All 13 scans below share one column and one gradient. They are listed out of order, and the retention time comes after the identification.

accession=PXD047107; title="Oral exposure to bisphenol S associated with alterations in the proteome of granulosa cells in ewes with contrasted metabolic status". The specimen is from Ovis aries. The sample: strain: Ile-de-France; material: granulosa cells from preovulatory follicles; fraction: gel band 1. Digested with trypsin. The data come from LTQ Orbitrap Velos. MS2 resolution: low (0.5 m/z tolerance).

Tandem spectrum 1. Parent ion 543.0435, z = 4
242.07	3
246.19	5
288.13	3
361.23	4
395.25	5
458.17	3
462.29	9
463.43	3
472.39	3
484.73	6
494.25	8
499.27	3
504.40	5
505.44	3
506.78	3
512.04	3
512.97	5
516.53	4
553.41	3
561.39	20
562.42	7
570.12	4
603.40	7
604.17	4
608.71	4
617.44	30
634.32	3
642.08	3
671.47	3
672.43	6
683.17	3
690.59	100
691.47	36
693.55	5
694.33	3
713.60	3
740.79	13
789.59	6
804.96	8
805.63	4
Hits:
  SDKVPPPRDLQFVEVTDVK (confidence 0.99)
Matched peaks: 246.19 (y2), 361.23 (y3), 462.29 (y4), 463.43 (y4 isotope), 494.25 (b13^3+), 553.41 (b10^2+), 561.39 (y5), 562.42 (y5 isotope), 617.44 (b11^2+), 672.43 (y6-18), 690.59 (y6 or b12^2+), 740.79 (b13^2+), 789.59 (y7), 804.96 (b14^2+)
Eluted at 52.6 min

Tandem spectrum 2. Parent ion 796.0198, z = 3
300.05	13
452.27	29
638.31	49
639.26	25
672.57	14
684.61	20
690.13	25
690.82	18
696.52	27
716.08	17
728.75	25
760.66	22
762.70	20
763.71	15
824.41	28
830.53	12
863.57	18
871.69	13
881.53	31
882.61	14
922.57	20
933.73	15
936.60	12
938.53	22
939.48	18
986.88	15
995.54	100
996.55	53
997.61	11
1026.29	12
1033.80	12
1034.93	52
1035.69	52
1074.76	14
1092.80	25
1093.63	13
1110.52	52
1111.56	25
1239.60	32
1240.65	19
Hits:
  TTDPTKQC(cam)SKEDGGGWWYNR (confidence 0.99)
Matched peaks: 452.27 (y3), 638.31 (y4), 639.26 (y4 isotope), 684.61 (y11^2+), 696.52 (b12^2+), 716.08 (b13-18^2+), 728.75 (y18^3+), 762.70 (y19^3+), 824.41 (y5), 881.53 (y6), 882.61 (y6 isotope), 938.53 (y7), 986.88 (y16^2+), 995.54 (y8), 996.55 (y8 isotope), 1034.93 (y17^2+), 1092.80 (y18^2+), 1110.52 (y9), 1111.56 (y9 isotope), 1239.60 (y10), 1240.65 (y10 isotope)
Eluted at 37.9 min

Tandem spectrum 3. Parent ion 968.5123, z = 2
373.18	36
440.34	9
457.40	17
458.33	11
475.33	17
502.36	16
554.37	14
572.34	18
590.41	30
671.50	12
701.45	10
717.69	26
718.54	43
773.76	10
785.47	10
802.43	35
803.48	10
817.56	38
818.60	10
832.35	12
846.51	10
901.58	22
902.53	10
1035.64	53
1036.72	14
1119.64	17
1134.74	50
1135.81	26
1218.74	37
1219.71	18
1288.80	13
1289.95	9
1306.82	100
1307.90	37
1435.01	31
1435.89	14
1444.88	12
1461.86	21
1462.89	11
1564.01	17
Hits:
  C(cam)LVEKGDVAFVKDQTVK (confidence 0.99)
Matched peaks: 373.18 (b3), 457.40 (y4-18), 475.33 (y4), 502.36 (b4), 572.34 (y5-18), 590.41 (y5), 701.45 (y6-17), 718.54 (y6), 773.76 (y14-18^2+), 785.47 (b7-17), 802.43 (b7), 803.48 (b7 isotope), 817.56 (y7), 818.60 (y7 isotope), 832.35 (y15^2+), 901.58 (b8), 902.53 (b8 isotope), 1035.64 (y9), 1036.72 (y9 isotope), 1119.64 (b10), 1134.74 (y10), 1135.81 (y10 isotope), 1218.74 (b11), 1219.71 (b11 isotope), 1288.80 (y12-18), 1289.95 (y12-18 isotope), 1306.82 (y12), 1307.90 (y12 isotope), 1435.01 (y13), 1435.89 (y13 isotope), 1444.88 (b13-17), 1461.86 (b13), 1462.89 (b13 isotope), 1564.01 (y14)
Eluted at 38.7 min

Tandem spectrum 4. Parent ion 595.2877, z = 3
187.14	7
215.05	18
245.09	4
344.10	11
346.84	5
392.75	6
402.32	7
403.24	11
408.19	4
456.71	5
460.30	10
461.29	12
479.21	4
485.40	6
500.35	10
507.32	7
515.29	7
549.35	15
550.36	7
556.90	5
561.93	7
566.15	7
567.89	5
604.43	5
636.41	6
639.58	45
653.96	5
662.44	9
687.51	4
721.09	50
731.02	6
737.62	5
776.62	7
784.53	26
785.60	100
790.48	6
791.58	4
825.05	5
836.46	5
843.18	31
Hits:
  VDEYDYSKPVQGQQK (confidence 0.99)
Matched peaks: 187.14 (a2), 215.05 (b2), 344.10 (b3), 392.75 (y7^2+), 403.24 (y3), 460.30 (y4), 500.35 (y9^2+), 507.32 (b4), 549.35 (b9^2+), 639.58 (y11^2+), 687.51 (y6), 721.09 (y12^2+), 784.53 (y7), 785.60 (y13^2+), 843.18 (y14^2+)
Eluted at 25.0 min

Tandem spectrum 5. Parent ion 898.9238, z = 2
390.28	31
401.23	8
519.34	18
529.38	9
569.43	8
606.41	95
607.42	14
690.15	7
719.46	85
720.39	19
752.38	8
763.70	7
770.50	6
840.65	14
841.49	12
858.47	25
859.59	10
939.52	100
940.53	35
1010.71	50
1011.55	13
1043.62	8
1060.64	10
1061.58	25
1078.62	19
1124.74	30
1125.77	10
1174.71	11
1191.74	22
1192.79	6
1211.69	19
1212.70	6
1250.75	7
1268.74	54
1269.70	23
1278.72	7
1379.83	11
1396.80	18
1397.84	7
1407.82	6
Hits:
  TGIEQGSNAGYLSESQR (confidence 0.99)
Matched peaks: 390.28 (y3), 401.23 (b4), 519.34 (y4), 529.38 (b5), 569.43 (b6-17), 606.41 (y5), 607.42 (y5 isotope), 690.15 (y13-18^2+), 719.46 (y6), 720.39 (y6 isotope), 763.70 (y14^2+), 770.50 (b8-17), 858.47 (b9), 859.59 (b9 isotope), 939.52 (y8), 940.53 (y8 isotope), 1010.71 (y9), 1011.55 (y9 isotope), 1060.64 (b11-18), 1061.58 (b11-17), 1078.62 (b11), 1124.74 (y10), 1125.77 (y10 isotope), 1174.71 (b12-17), 1191.74 (b12), 1192.79 (b12 isotope), 1211.69 (y11), 1212.70 (y11 isotope), 1268.74 (y12), 1269.70 (y12 isotope), 1278.72 (b13), 1379.83 (y13-17 or a14), 1396.80 (y13), 1397.84 (y13 isotope), 1407.82 (b14)
Eluted at 36.5 min

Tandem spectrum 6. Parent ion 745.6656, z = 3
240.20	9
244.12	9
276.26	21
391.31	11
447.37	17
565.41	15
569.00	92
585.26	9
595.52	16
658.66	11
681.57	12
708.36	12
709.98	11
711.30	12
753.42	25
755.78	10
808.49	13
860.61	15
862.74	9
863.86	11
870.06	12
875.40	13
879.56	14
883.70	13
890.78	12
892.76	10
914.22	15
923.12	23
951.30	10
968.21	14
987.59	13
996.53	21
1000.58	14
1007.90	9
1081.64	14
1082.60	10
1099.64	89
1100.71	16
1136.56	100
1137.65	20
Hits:
  AAASFFSASC(cam)VPC(cam)ADQSSFPK (confidence 0.99)
Matched peaks: 391.31 (y3), 565.41 (y5), 569.00 (y10^2+), 595.52 (b6), 753.42 (b8), 808.49 (y7), 879.56 (y8), 914.22 (b18-18^2+), 923.12 (b18^2+), 968.21 (y17^2+), 987.59 (b19-18^2+), 996.53 (b19^2+), 1000.58 (b10), 1081.64 (b11-18), 1099.64 (b11), 1100.71 (b11 isotope), 1136.56 (y10), 1137.65 (y10 isotope)
Eluted at 72.5 min

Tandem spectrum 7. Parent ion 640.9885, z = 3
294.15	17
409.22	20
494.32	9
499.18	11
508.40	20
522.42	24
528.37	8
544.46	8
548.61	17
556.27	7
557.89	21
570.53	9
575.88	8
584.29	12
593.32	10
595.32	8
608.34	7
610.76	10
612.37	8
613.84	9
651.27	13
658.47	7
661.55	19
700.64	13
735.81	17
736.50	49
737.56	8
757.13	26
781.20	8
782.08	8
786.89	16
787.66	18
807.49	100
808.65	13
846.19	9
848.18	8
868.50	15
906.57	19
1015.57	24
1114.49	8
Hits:
  ALLHC(cam)EGSFVADVIDFK (confidence 0.99)
Matched peaks: 294.15 (y2), 409.22 (y3), 508.40 (b9^2+), 522.42 (y4), 557.89 (b10^2+), 593.32 (b11^2+), 595.32 (b5), 651.27 (b12^2+), 700.64 (b13^2+), 736.50 (y6), 737.56 (y6 isotope), 757.13 (b14^2+), 807.49 (y7), 808.65 (y7 isotope), 868.50 (b8), 906.57 (y8), 1015.57 (b9), 1114.49 (b10)
Eluted at 77.6 min

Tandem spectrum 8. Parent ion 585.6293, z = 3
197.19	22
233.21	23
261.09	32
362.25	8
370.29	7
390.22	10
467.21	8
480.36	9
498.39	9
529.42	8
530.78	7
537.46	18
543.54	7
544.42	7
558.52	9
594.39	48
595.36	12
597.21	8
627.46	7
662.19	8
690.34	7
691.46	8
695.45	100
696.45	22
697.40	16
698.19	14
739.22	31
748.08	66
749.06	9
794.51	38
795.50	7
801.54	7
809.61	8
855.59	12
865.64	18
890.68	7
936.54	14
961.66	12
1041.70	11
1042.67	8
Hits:
  M(ox)LTAEEKAAVTGFWGK (confidence 0.99)
Matched peaks: 233.21 (a2), 261.09 (b2), 362.25 (b3), 390.22 (y3), 537.46 (y4), 594.39 (y5), 595.36 (y5 isotope), 597.21 (y11^2+), 662.19 (y12^2+), 691.46 (b6), 695.45 (y6), 696.45 (y6 isotope), 739.22 (y14-18^2+), 748.08 (y14^2+), 794.51 (y7), 795.50 (y7 isotope), 801.54 (b7-18), 865.64 (y8), 890.68 (b8), 936.54 (y9), 961.66 (b9)
Eluted at 58.9 min

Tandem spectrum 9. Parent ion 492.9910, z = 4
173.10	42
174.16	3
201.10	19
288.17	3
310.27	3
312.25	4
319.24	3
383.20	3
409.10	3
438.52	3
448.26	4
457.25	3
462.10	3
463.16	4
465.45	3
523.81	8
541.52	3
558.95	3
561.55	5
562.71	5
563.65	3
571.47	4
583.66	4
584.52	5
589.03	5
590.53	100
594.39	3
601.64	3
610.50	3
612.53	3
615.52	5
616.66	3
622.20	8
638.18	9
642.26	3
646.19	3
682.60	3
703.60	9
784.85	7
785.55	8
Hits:
  SISLYYTGEKGQSQDHR (confidence 0.99)
Matched peaks: 173.10 (a2), 201.10 (b2), 288.17 (b3), 312.25 (y2), 383.20 (b4-18), 523.81 (y13^3+), 571.47 (y10^2+), 590.53 (y15^3+), 642.26 (y5), 703.60 (y12^2+), 784.85 (y13^2+)
Eluted at 27.2 min

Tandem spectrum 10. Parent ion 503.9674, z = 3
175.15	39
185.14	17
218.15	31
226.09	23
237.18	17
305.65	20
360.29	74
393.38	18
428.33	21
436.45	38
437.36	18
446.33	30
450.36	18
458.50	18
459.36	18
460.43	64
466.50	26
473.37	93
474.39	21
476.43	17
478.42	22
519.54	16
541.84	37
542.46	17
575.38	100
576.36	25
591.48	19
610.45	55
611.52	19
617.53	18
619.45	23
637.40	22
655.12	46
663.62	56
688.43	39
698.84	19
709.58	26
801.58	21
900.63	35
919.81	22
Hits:
  LADKYPIVHIGKR (confidence 0.99)
Matched peaks: 175.15 (y1), 185.14 (b2), 237.18 (y4^2+ or y6^3+), 360.29 (y3), 428.33 (b4), 446.33 (b12^3+), 460.43 (y8^2+), 466.50 (y12^3+), 473.37 (y4), 474.39 (y4 isotope), 519.54 (b9^2+), 541.84 (y9^2+), 591.48 (b5), 610.45 (y5), 611.52 (y5 isotope), 663.62 (y11^2+), 688.43 (b6), 698.84 (y12^2+), 709.58 (y6), 801.58 (b7), 900.63 (b8)
Eluted at 25.9 min

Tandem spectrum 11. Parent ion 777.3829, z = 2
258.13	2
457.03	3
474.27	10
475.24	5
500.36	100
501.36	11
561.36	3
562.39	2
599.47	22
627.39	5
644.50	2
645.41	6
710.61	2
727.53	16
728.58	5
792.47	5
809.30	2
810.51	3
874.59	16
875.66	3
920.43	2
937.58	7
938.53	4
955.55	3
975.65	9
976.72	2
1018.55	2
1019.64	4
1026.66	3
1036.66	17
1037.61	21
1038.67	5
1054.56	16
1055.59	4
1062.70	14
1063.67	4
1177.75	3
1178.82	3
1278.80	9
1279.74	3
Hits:
  QFTDSTFQVPVER (confidence 0.99)
Matched peaks: 258.13 (b2-18), 474.27 (b4-18), 500.36 (y4), 501.36 (y4 isotope), 561.36 (b5-18), 599.47 (y5), 710.61 (y6-17), 727.53 (y6), 728.58 (y6 isotope), 810.51 (b7-17), 874.59 (y7), 875.66 (y7 isotope), 937.58 (b8-18), 955.55 (b8), 975.65 (y8), 976.72 (y8 isotope), 1026.66 (a9), 1036.66 (b9-18), 1037.61 (b9-17), 1038.67 (b9-17 isotope), 1054.56 (b9), 1055.59 (b9 isotope), 1062.70 (y9), 1063.67 (y9 isotope), 1177.75 (y10), 1178.82 (y10 isotope), 1278.80 (y11), 1279.74 (y11 isotope)
Eluted at 62.3 min

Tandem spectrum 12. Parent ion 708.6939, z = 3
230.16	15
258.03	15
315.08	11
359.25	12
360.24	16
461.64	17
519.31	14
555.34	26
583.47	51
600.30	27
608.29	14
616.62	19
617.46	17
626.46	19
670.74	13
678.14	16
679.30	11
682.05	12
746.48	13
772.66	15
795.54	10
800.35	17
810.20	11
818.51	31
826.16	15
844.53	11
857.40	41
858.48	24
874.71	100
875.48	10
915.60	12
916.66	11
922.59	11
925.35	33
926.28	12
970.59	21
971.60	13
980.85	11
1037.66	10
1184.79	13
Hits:
  QFTPC(cam)QLLVDHANNPNKK (confidence 0.99)
Matched peaks: 258.03 (b2-18 or y2-17), 359.25 (b3-18), 360.24 (b3-17), 519.31 (y9^2+), 583.47 (y15^3+), 600.30 (y5), 670.74 (b11^2+), 682.05 (y12^2+), 826.16 (y14^2+), 857.40 (b7-18), 858.48 (b7-18 isotope), 874.71 (y15^2+), 922.59 (y8), 925.35 (b16^2+ or y16^2+), 970.59 (b8-18), 971.60 (b8-18 isotope), 1037.66 (y9)
Eluted at 42.6 min

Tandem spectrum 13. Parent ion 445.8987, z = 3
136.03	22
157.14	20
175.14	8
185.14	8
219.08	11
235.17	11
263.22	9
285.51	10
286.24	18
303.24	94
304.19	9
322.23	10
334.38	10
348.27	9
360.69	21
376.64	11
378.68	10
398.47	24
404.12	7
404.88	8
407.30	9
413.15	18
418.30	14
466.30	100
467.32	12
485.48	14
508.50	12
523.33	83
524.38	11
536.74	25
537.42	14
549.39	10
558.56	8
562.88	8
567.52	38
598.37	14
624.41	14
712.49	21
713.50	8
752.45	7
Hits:
  AIHYLNTGYQR (confidence 0.99)
Matched peaks: 136.03 (immonium Y), 157.14 (a2 or y1-18), 175.14 (y1), 185.14 (b2), 286.24 (y2-17), 303.24 (y2), 322.23 (b3), 398.47 (b7-18^2+), 407.30 (b7^2+), 466.30 (y3), 523.33 (y4), 524.38 (y4 isotope), 567.52 (y9-18^2+), 598.37 (b5), 624.41 (y5), 712.49 (b6), 713.50 (b6 isotope)
Eluted at 27.9 min